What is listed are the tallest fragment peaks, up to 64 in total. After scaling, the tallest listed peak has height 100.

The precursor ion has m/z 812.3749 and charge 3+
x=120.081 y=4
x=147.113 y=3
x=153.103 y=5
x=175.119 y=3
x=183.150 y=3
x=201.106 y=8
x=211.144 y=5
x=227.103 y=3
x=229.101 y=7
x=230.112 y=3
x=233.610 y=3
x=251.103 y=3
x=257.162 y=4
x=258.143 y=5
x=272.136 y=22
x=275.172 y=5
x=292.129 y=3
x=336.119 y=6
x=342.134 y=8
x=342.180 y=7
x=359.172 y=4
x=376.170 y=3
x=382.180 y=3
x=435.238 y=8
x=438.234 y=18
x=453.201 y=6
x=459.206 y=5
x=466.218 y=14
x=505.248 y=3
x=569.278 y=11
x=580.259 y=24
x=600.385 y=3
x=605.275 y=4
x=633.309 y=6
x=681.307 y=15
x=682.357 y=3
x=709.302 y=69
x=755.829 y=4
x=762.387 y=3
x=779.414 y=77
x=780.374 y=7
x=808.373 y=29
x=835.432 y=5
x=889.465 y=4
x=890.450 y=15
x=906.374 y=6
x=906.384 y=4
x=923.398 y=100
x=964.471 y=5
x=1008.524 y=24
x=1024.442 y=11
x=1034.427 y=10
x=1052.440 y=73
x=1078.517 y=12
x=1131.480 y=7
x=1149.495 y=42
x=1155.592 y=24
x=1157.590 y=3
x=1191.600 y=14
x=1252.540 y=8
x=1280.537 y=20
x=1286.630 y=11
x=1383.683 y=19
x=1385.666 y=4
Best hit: RN(deam)GHNEVDEPMFTQPLMYQK
Estimated confidence: confident, 98%
Other candidates: none
Modifications: deamidation on N2; Chemical formula: C105H159N29O34S2; Theoretical neutral mass: 2434.1046 Da; Share of listed intensity explained: 87%; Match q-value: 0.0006; From protein: 2-oxoglutarate dehydrogenase, mitochondrial (LOC113495459, A0A7E5VP95); Residues: 522-541; Neutral mass: 2434.103 Da; Order not fixed by the main ion series: R1-N2, G3-H4, T13-Q14
Matched peaks:
mz,ion
147.113,y1
275.172,y2
438.234,y3
569.278,y4
682.357,y5
779.414,y6
1008.524,y8
1155.592,y9
1286.630,y10
1383.683,y11
272.136,b2
466.218,b4
233.610,b4 2+
580.259,b5
709.302,b6
808.373,b7
923.398,b8
1052.440,b9
1149.495,b10
1280.537,b11
257.162,y2-H2O
258.143,y2-NH3
762.387,y6-NH3
890.450,y7-NH3
906.374,b8-NH3
453.201,b8-H2O 2+
1034.427,b9-H2O
1131.480,b10-H2O
755.829,b13-H2O 2+
681.307,a6
780.374,a7
1024.442,a9
1252.540,a11
183.150,int(PL-CO)
201.106,int(PM-CO)
211.144,int(PL)
227.103,int(EP)
229.101,int(PM)
230.112,int(TQ)
292.129,int(YQ)
376.170,int(PMF)
505.248,int(PLMY)
605.275,int(PMFTQ)
633.309,int(PLMYQ)
120.081,Imm-F

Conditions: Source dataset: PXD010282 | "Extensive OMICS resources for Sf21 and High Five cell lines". Species in the dataset: Spodoptera frugiperda and Trichoplusia ni. Sample conditions: strain: High Five; material: cells; extract: tryptic peptides, high pH reversed-phase prefractionated; method: MaxQuant Andromeda peak list, HCD FTMS. Proteolytic enzyme: trypsin. Multiply charged fragments may be listed at their singly charged m/z, since the data were charge-deconvoluted.